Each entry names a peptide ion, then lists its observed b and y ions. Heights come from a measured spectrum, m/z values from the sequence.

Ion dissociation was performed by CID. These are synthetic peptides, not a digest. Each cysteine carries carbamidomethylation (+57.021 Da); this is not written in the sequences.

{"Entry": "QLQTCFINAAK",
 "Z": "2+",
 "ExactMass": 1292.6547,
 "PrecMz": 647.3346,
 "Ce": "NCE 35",
 "mass": [218.150, 242.150, 258.661, 289.187, 370.208, 403.230, 412.210, 462.734, 471.256, 516.314, 526.763, 583.305, 631.287, 663.382, 778.355, 823.413, 891.439, 924.461, 1005.482, 1052.519, 1076.519, 1147.556, 1165.603],
 "intensity": [81, 162, 27, 189, 135, 892, 41, 68, 95, 541, 406, 122, 122, 676, 54, 595, 122, 1000, 81, 527, 68, 176, 41],
 "ann": ["y2", "b2", "y5++", "y3", "b3", "y4", "y7++", "y8++", "b4", "y5", "y9++", "y10++", "b5", "y6", "b6", "y7", "b7", "y8", "b8", "y9", "b9", "b10", "y10"]}

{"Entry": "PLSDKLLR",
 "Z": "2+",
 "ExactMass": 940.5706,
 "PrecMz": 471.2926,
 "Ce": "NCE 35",
 "mass": [175.119, 211.144, 288.203, 298.176, 366.224, 384.237, 401.287, 413.203, 422.766, 529.382, 541.298, 644.409, 654.382, 731.441, 767.466, 844.525],
 "intensity": [60, 150, 60, 50, 170, 20, 100, 220, 300, 270, 50, 110, 40, 1000, 70, 110],
 "ann": ["y1", "b2", "y2", "b3", "y6++", "b7++", "y3", "b4", "y7++", "y4", "b5", "y5", "b6", "y6", "b7", "y7"]}

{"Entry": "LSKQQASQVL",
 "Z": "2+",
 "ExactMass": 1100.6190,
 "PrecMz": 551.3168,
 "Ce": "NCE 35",
 "mass": [201.123, 231.170, 329.218, 359.229, 436.235, 446.261, 451.259, 457.277, 485.769, 494.775, 517.298, 585.336, 645.357, 656.373, 743.405, 773.415, 871.463, 901.510, 970.532, 988.542],
 "intensity": [50, 150, 70, 80, 170, 210, 50, 160, 1000, 130, 120, 270, 60, 440, 190, 140, 320, 160, 30, 50],
 "ann": ["b2", "y2", "b3", "y3", "b8++", "y4", "y8++", "b4", "b9++", "y9++", "y5", "b5", "y6", "b6", "b7", "y7", "b8", "y8", "b9", "y9"]}

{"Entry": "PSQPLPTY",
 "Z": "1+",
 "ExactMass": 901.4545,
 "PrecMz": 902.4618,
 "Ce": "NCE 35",
 "mass": [283.129, 313.151, 380.182, 410.203, 493.266, 523.287, 590.318, 620.340, 718.377, 721.388, 805.409],
 "intensity": [30, 150, 670, 80, 50, 670, 1000, 80, 130, 700, 10],
 "ann": ["y2", "b3", "y3", "b4", "y4", "b5", "y5", "b6", "y6", "b7", "y7"]}

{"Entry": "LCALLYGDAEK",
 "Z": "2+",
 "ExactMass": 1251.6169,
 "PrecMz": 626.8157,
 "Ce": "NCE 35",
 "mass": [260.124, 274.122, 276.155, 341.656, 345.159, 347.193, 398.198, 454.740, 458.243, 462.219, 490.258, 519.241, 570.274, 571.327, 682.304, 734.391, 791.412, 795.388, 906.439, 908.472, 977.476, 979.509, 1106.519, 1139.540],
 "intensity": [10, 270, 30, 30, 390, 60, 40, 30, 330, 100, 30, 520, 280, 410, 890, 340, 60, 740, 40, 460, 30, 1000, 80, 50],
 "ann": ["y5++", "b2", "y2", "y6++", "b3", "y3", "y7++", "y8++", "b4", "y4", "y9++", "y5", "y10++", "b5", "y6", "b6", "b7", "y7", "b8", "y8", "b9", "y9", "b10", "y10"]}

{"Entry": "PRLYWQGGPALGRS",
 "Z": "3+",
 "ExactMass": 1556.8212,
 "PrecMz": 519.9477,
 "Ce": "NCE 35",
 "mass": [252.150, 254.161, 262.151, 300.677, 319.172, 329.188, 357.698, 358.698, 367.245, 421.728, 422.727, 432.257, 451.238, 479.748, 503.294, 528.275, 530.309, 563.793, 596.299, 600.346, 620.335, 648.846, 652.841, 657.368, 714.389, 716.388, 726.897, 730.891, 842.448, 844.446, 901.468, 958.489],
 "intensity": [10, 41, 31, 907, 536, 206, 134, 196, 186, 144, 959, 381, 165, 660, 330, 31, 134, 258, 41, 1000, 670, 52, 72, 557, 928, 247, 289, 62, 41, 155, 113, 289],
 "ann": ["y5++", "b2", "y2", "y6++", "y3", "y7++", "y8++", "b5++", "b3", "y9++", "b6++", "y4", "b7++", "b8++", "y5", "b9++", "b4", "b10++", "y11++", "y6", "b11++", "b12++", "y12++", "y7", "y8", "b5", "b13++", "y13++", "y9", "b6", "b7", "b8"]}

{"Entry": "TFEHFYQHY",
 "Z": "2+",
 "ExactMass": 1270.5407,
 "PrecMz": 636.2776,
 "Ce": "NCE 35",
 "mass": [249.123, 319.140, 378.166, 413.182, 447.199, 512.220, 515.225, 545.741, 585.754, 610.262, 662.293, 757.330, 825.357, 894.389, 953.415, 1023.432, 1090.474],
 "intensity": [200, 320, 60, 10, 260, 320, 190, 1000, 130, 390, 240, 420, 140, 460, 500, 250, 50],
 "ann": ["b2", "y2", "b3", "b6++", "y3", "y7++", "b4", "b8++", "y8++", "y4", "b5", "y5", "b6", "y6", "b7", "y7", "b8"]}

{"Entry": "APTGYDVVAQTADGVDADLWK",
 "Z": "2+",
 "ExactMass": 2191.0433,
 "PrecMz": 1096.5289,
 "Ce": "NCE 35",
 "mass": [333.192, 446.276, 490.230, 561.303, 605.257, 632.340, 659.817, 695.336, 704.325, 747.367, 803.393, 846.436, 874.430, 903.457, 933.449, 961.960, 1002.489, 1012.484, 1018.484, 1061.010, 1089.521, 1103.537, 1174.574, 1190.569, 1289.601, 1318.627, 1346.622, 1389.664, 1445.691, 1488.733, 1560.718, 1587.801, 1631.755, 1702.828, 1746.782, 1859.866, 1922.913],
 "intensity": [40, 110, 70, 100, 150, 270, 60, 20, 200, 420, 480, 60, 200, 830, 30, 20, 320, 40, 300, 130, 110, 40, 100, 630, 390, 250, 20, 1000, 190, 510, 170, 180, 40, 120, 70, 60, 50],
 "ann": ["y2", "y3", "b5", "y4", "b6", "y5", "y12++", "y13++", "b7", "y6", "b8", "y7", "b9", "y8", "y17++", "y18++", "b10", "y19++", "y9", "y20++", "y10", "b11", "b12", "y11", "b13", "y12", "b14", "y13", "b15", "y14", "b16", "y15", "b17", "y16", "b18", "b19", "y18"]}

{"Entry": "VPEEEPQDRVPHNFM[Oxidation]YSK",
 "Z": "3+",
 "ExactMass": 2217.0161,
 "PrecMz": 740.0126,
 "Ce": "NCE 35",
 "mass": [455.214, 520.237, 540.751, 584.256, 590.286, 647.822, 691.312, 707.341, 805.355, 809.368, 817.891, 837.897, 882.412, 911.415, 924.395, 946.933, 992.947, 1011.455, 1036.463, 1039.467, 1059.981, 1179.564],
 "intensity": [10, 20, 20, 30, 20, 80, 20, 1000, 20, 10, 200, 10, 60, 10, 30, 110, 20, 160, 30, 30, 80, 10],
 "ann": ["b4", "y8++", "b9++", "b5", "b10++", "y10++", "y5", "b12++", "y6", "b7", "y13++", "b14++", "y14++", "b15++", "b8", "y15++", "b16++", "y16++", "b17++", "y8", "y17++", "b10"]}